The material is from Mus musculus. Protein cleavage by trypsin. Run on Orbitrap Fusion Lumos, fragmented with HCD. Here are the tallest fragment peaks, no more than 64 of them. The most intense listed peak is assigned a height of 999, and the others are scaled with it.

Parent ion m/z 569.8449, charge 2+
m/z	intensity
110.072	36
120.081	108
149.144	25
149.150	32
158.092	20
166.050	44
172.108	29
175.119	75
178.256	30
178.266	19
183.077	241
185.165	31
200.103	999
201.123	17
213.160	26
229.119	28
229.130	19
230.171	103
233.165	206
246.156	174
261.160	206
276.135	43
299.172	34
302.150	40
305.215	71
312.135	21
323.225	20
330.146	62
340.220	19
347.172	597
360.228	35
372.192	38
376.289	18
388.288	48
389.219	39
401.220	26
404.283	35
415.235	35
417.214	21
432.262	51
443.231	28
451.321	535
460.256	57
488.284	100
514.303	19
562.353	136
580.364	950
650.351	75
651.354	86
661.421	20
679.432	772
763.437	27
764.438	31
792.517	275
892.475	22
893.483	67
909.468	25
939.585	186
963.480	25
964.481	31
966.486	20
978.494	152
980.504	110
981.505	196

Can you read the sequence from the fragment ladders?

Precursor at m/z 569.8449 and 2+, hence neutral mass 1137.675 Da.

From a start of water plus a proton (19.018), the y ions read from the C-terminal end:
y1 451.321: +432.303 = K(+304.21)
y2 580.364: +129.043 = E
y3 679.432: +99.068 = V
y4 792.517: +113.085 = L/I
y5 939.585: +147.068 = F
Step from the last y ion to MH+: 199.10 = a gap consistent with A + Q

The b ladder begins at 1.007 (a proton) and is read from the N-terminus:
b2 200.103: +199.096 = a gap consistent with A + Q
b3 347.172: +147.069 = F
b4 460.256: +113.084 = L/I
From the last b ion to the whole peptide (MH+, less water): 660.42 = a stretch of undetermined residues

Sequence with mass gaps: <199.096>FLVEK[TMTpro]. Any L could be I.

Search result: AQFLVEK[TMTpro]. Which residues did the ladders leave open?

Gap 199.096 -> AQ (199.096)
The peptide's calculated mass is 1137.672 Da.

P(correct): 0.98
Identified fragments: 120.081: imm F, 172.108: a2, 183.077: b2-NH3, 185.165: int LV-CO, 200.103: b2, 201.123: int VE-CO, 213.160: int LV, 229.119: int VE, 233.165: int FL-CO, 261.160: int FL, 276.135: int QF, 305.215: tag ion, 330.146: b3-NH3, 347.172: b3, 360.228: int FLV, 389.219: int QFL, 432.262: a4, 443.231: b4-NH3, 451.321: y1, 460.256: b4, 488.284: int QFLV, 562.353: y2-H2O, 580.364: y2, 661.421: y3-H2O, 679.432: y3, 792.517: y4, 939.585: y5